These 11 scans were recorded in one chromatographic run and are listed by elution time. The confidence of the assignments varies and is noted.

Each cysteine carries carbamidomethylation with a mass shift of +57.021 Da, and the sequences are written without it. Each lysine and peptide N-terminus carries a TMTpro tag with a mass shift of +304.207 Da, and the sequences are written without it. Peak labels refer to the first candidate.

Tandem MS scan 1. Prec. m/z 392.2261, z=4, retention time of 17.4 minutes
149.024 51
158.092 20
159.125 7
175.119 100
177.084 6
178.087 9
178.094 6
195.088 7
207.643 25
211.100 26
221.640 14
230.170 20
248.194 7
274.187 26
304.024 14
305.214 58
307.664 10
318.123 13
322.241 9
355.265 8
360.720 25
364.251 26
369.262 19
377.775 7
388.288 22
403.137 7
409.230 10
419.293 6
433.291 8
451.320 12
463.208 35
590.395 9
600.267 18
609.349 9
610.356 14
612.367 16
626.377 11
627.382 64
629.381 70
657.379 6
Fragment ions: y1 +R at 175.119 | y4 +GAC at 463.208 | y5 +H at 600.267 | b1(2+) +K at 369.262 | b2(2+) +Q at 433.291 | y1-17 at 158.092 | y2-17 at 318.123 | intact tag at 305.214
Call: KQTHGACR [99%]
Modifications: only the fixed ones
Elemental formula: C53[13C]14H114N18[15N]4O18S
Intensity explained: 33%
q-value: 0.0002

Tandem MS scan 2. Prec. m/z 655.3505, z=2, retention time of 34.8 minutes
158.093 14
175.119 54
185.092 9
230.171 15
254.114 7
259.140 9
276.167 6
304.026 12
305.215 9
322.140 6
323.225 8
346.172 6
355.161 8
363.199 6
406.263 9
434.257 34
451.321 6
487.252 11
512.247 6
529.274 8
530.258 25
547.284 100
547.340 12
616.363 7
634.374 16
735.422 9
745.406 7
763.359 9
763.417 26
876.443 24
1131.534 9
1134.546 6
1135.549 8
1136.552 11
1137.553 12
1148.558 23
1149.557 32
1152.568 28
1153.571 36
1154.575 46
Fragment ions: y1 +R at 175.119 | y2 +T at 276.167 | y3 +S at 363.199 | y5 +PS at 547.284 | y7 +SE at 763.359 | y8 +L at 876.443 | b1 +E at 434.257 | b2 +L at 547.340 | b3 +S at 634.374 | b4 +E at 763.417 | y1-17 at 158.093 | y2-17 at 259.140 | y3-17 at 346.172 | y5-18 at 529.274 | y5-17 at 530.258 | b3-18 at 616.363 | b4-18 at 745.406 | a1 at 406.263 | a4 at 735.422 | internal-PS at 185.092 | intact tag at 305.215
Call: ELSEPSSTR [99%]
Modifications: only the fixed ones
Elemental formula: C48[13C]7H93N13[15N]2O21
Intensity explained: 58%
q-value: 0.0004

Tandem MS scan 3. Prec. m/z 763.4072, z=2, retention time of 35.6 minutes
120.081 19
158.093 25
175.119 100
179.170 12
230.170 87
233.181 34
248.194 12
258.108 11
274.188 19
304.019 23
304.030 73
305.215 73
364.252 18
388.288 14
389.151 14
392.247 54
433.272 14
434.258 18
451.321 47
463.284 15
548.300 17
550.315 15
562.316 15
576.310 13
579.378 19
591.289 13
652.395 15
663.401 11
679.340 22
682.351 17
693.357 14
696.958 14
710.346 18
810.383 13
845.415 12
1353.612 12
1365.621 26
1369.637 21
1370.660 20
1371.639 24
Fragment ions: y1 +K at 451.321 | y2 +Q at 579.378 | b1 +E at 434.258 | b2 +N at 548.300 | b3 +M at 679.340 | b4 +M at 810.383 | intact tag at 305.215
Call: ENMMHQK [90%]
Modifications: only the fixed ones
Elemental formula: C52[13C]14H110N14[15N]4O18S2
Intensity explained: 21%
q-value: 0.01

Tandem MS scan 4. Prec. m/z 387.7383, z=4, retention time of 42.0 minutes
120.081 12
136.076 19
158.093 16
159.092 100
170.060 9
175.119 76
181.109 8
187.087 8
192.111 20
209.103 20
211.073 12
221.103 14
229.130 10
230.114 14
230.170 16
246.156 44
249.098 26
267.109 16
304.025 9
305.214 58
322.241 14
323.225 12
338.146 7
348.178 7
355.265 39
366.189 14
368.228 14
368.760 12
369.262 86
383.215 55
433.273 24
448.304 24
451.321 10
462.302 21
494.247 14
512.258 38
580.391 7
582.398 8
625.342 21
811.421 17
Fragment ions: y1 +R at 175.119 | y2 +A at 246.156 | y3 +H at 383.215 | y3(2+) at 192.111 | y4 +E at 512.258 | y5 +L at 625.342 | y6 +W at 811.421 | b1(2+) +K at 369.262 | b2(2+) +W at 462.302 | y1-17 at 158.093 | y2-17 at 229.130 | y3-17 at 366.189 | y4-18 at 494.247 | internal-HA-28 at 181.109 | internal-HA at 209.103 | internal-EH-18 at 249.098 | internal-EH at 267.109 | internal-EHA at 338.146 | immonium W at 159.092 | intact tag at 305.214
Call: KWLEHAR [99%]
Modifications: only the fixed ones
Elemental formula: C59[13C]14H116N16[15N]4O16
Intensity explained: 70%
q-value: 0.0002

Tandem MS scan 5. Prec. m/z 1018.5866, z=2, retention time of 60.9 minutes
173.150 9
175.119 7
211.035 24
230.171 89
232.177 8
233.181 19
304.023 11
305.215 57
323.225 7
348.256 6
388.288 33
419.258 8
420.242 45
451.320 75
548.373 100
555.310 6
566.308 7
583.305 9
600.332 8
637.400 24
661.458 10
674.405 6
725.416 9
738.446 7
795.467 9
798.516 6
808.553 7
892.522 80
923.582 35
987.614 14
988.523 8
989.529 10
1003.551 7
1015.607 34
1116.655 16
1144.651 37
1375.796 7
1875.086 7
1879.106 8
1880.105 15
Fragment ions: y1 +K at 451.320 | y2 +W at 637.400 | y3 +T at 738.446 | y4 +G at 795.467 | y5 +P at 892.522 | b1 +D at 420.242 | b2 +Y at 583.305 | b3 +K at 1015.607 | b4 +E at 1144.651 | y6-18 at 1003.551 | a2 at 555.310 | a3 at 987.614 | a4 at 1116.655 | internal-YKE at 725.416 | intact tag at 305.215
Call: DYKEPGTWK [99%]
Modifications: only the fixed ones
Elemental formula: C76[13C]21H149N15[15N]6O25
Intensity explained: 49%
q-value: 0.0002

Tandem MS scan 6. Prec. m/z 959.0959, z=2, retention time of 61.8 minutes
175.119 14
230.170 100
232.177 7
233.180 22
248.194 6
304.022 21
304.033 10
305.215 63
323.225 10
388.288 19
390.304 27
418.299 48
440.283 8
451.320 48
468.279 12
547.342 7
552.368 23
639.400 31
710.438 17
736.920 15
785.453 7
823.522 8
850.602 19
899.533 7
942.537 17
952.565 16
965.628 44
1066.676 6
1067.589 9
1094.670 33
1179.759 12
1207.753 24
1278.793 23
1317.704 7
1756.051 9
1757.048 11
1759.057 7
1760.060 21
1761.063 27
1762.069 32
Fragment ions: y1 +K at 451.320 | y2 +T at 552.368 | y3 +S at 639.400 | y4 +A at 710.438 | y5 +L at 823.522 | y6 +E at 952.565 | y7 +D at 1067.589 | b1 +L at 418.299 | b2 +K at 850.602 | b3 +D at 965.628 | b4 +E at 1094.670 | b5 +L at 1207.753 | b6 +A at 1278.793 | a1 at 390.304 | a4 at 1066.676 | a5 at 1179.759 | intact tag at 305.215
Call: LKDELASTK [99%]
Modifications: only the fixed ones
Elemental formula: C67[13C]21H152N14[15N]6O25
Intensity explained: 53%
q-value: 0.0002

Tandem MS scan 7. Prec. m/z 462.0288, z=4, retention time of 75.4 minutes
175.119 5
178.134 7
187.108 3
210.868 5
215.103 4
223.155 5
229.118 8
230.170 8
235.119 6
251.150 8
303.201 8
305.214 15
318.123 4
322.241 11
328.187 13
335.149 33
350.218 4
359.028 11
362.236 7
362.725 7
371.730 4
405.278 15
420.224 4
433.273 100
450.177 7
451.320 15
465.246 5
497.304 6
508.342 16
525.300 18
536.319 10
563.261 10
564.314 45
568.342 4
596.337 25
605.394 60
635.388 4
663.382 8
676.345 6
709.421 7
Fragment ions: y1 +K at 451.320 | y2 +G at 508.342 | y3 +P at 605.394 | y3(2+) at 303.201 | y4(2+) +H at 371.730 | b1 +Q at 433.273 | b2 +M at 564.314 | b3 +V at 663.382 | a1 at 405.278 | a2 at 536.319 | a3 at 635.388 | internal-DV-28 at 187.108 | internal-DV at 215.103 | internal-LH-28 at 223.155 | internal-ID at 229.118 | internal-HP at 235.119 | internal-LH at 251.150 | internal-VID at 328.187 | internal-VLH at 350.218 | internal-DVLH at 465.246 | intact tag at 305.214
Call: QMVIDVLHPGK [99%]
Modifications: only the fixed ones
Elemental formula: C71[13C]14H143N17[15N]4O21S
Intensity explained: 66%
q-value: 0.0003

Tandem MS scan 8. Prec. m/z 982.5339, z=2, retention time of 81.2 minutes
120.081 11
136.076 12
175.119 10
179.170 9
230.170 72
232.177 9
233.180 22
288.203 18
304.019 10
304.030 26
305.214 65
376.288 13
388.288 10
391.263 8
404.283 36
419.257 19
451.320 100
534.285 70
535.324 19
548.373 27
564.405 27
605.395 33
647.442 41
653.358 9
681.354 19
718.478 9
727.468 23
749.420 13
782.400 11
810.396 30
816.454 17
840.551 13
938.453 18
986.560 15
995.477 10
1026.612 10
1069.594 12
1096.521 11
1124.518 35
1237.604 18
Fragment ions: y1 +K at 451.320 | y2 +L at 564.405 | y3 +Y at 727.468 | y4 +L at 840.551 | y6 +GE at 1026.612 | b1 +N at 419.257 | b2 +D at 534.285 | b3 +F at 681.354 | b4 +E at 810.396 | b5 +Q at 938.453 | b6 +G at 995.477 | b7 +E at 1124.518 | b8 +L at 1237.604 | a1 at 391.263 | a3 at 653.358 | a4 at 782.400 | a7 at 1096.521 | immonium F at 120.081 | immonium Y at 136.076 | intact tag at 305.214
Call: NDFEQGELYLK [99%]
Modifications: only the fixed ones
Elemental formula: C77[13C]14H140N16[15N]4O27
Intensity explained: 55%
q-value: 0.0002

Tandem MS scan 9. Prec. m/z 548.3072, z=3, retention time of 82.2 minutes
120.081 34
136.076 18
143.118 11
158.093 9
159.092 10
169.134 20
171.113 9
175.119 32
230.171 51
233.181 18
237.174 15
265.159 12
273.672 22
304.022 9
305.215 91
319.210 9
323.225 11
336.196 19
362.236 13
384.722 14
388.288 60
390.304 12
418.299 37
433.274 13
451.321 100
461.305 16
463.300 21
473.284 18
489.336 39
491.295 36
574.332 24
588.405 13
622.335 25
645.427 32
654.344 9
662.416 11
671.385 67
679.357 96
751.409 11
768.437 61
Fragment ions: y1 +R at 175.119 | y4 +LNA at 473.284 | y5 +T at 574.332 | y6 +P at 671.385 | y6(2+) at 336.196 | y7 +P at 768.437 | y7(2+) at 384.722 | b1 +W at 491.295 | b2 +M at 622.335 | b3 +G at 679.357 | y1-17 at 158.093 | y7-17 at 751.409 | a1 at 463.300 | immonium W at 159.092 | intact tag at 305.215
Call: WMGPVPPTLNAR [99%]
Modifications: only the fixed ones
Elemental formula: C69[13C]7H120N18[15N]2O18S
Intensity explained: 47%
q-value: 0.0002

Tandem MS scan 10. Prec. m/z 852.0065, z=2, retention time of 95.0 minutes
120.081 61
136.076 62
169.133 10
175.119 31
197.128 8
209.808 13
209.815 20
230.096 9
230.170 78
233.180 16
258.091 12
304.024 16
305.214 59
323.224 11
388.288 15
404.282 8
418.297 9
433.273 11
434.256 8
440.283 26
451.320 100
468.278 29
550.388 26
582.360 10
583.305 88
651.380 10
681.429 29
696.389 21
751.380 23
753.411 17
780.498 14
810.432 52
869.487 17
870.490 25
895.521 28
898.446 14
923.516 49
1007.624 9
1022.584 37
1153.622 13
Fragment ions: y1 +K at 451.320 | y2 +V at 550.388 | y3 +M at 681.429 | y4 +V at 780.498 | y7 +GGL at 1007.624 | b1 +Y at 468.278 | b2 +D at 583.305 | b3 +L at 696.389 | b4 +G at 753.411 | b5 +G at 810.432 | b6 +L at 923.516 | b7 +V at 1022.584 | b8 +M at 1153.622 | a1 at 440.283 | a6 at 895.521 | immonium Y at 136.076 | intact tag at 305.214
Call: YDLGGLVMVK [99%]
Modifications: only the fixed ones
Elemental formula: C66[13C]14H133N13[15N]4O20S
Intensity explained: 60%
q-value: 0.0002

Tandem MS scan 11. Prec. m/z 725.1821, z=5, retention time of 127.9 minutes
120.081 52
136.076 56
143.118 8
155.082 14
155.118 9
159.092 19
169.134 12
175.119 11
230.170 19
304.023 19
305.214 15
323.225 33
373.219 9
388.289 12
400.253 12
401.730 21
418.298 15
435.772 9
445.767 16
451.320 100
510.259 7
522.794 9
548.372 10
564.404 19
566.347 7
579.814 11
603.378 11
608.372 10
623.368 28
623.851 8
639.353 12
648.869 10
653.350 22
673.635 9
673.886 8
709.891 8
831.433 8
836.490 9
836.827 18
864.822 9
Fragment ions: y1 +K at 451.320 | y2 +D at 566.347 | y3 +G at 623.368 | y6(2+) +PGL at 445.767 | b3 +GVF at 608.372 | b4(2+) +H at 373.219 | b5(2+) +G at 401.730 | b7(2+) +IE at 522.794 | b8(2+) +N at 579.814 | b9(2+) +F at 653.350 | b10(2+) +I at 709.891 | b12(2+) +NE at 831.433 | internal-PG at 155.082 | immonium F at 120.081 | immonium Y at 136.076 | intact tag at 305.214
Call: GVFHGIENFINEASYMSILGM(+15.99)TPGLGDK [50%]; alternatively GVFHGIENFINEASYM(+15.99)SILGMTPGLGDK [35%]
Positional isomers that this scan does not fully resolve.

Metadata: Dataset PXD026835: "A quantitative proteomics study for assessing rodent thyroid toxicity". Biological source: Rattus norvegicus. Male Wistar rats were fed the direct thyroid toxicant propylthiouracil or the indirect toxicant phenytoin at two doses for 2 or 4 weeks, or 4 weeks plus 2 weeks recovery, with vehicle-diet controls, to study thyroid toxicity by multi-omics. Liver and thyroid proteomes were measured in TMTpro 16-plex mixes, each combining treatment groups, controls and a pooled reference. The runs here are the two fractions of one liver TMT mix. Tissue lysed in RIPA buffer with inhibitors; SP3 digestion with trypsin; TMTpro 16-plex labelling; two fractions; nano-LC (UltiMate 3000, NanoMate ESI) on Q Exactive HF, top-15 data-dependent acquisition. The sample: strain: Wistar (RjHan:WI), male; material: liver; fraction: 1. Proteins were proteolysed with trypsin. Tandem mass spectra were obtained on Q Exactive HF by means of HCD fragmentation.